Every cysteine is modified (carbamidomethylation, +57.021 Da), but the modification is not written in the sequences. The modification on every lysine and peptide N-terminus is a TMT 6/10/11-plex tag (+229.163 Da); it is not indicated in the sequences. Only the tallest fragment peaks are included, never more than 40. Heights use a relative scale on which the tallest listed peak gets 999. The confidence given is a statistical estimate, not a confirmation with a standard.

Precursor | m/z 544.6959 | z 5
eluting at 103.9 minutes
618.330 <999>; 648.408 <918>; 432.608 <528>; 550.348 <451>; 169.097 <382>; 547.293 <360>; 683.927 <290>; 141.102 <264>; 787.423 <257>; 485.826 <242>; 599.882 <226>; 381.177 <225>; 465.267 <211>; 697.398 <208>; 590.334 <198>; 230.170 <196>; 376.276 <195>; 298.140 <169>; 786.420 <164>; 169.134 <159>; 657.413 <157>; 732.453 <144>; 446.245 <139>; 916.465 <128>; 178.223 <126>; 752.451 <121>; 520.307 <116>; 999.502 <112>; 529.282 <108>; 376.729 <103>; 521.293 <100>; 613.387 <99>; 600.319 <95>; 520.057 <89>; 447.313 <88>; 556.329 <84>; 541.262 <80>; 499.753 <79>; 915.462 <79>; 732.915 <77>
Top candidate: SETAPAETAAPAPVEKS[Phospho]PAK
Conf.: 99%
Formula: C108[13C]12H199N25[15N]3O40P
Calculated mass: 2718.4450 Da
Error: -0.7 ppm
Matched intensity: 74%
Backbone bonds with an ion: 10 of 19
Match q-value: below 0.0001
Neutral mass: 2718.443 Da
Order not fixed by the main ion series: S1-E2, P5-A6, T8-A10, P13-P18
Ion assignments:
618.330 <999> b4; 648.408 <918> y8-H3PO4^2+; 432.608 <528> unassigned; 550.348 <451> y6-H3PO4^2+; 169.097 <382> int(AP); 547.293 <360> b3; 683.927 <290> y9-H3PO4^2+; 141.102 <264> int(AP-CO); 787.423 <257> unassigned; 485.826 <242> y5-H3PO4^2+; 599.882 <226> y7-H3PO4^2+; 381.177 <225> unassigned; 465.267 <211> y8^3+; 697.398 <208> y8^2+; 590.334 <198> y6-H2O^2+; 230.170 <196> cleaved tag; 376.276 <195> y1; 298.140 <169> int(PAE); 786.420 <164> b6; 169.134 <159> unassigned; 657.413 <157> unassigned; 732.453 <144> y10-H3PO4^2+; 446.245 <139> b2; 916.465 <128> unassigned; 178.223 <126> unassigned; 752.451 <121> unassigned; 520.307 <116> unassigned; 999.502 <112> unassigned; 529.282 <108> b3-H2O; 376.729 <103> unassigned; 521.293 <100> y10^3+; 613.387 <99> y4-H3PO4; 600.319 <95> b4-H2O; 520.057 <89> unassigned; 447.313 <88> y2; 556.329 <84> unassigned; 541.262 <80> int(PAETAA); 499.753 <79> unassigned; 915.462 <79> b7; 732.915 <77> y9^2+

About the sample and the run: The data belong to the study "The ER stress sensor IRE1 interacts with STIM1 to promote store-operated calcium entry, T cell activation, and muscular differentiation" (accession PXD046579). Organism(s): Mus musculus. The sample: strain: mouse embryonic fibroblasts; material: cells; medium: 25 mM glucose medium; extract: Fe-NTA phosphopeptide enrichment; mixed genotypes: IRE1 knockout and IRE1 knockout with IRE1-HA re-expression. For digestion, trypsin was used. Instrument: Orbitrap Fusion Lumos; fragmentation: HCD.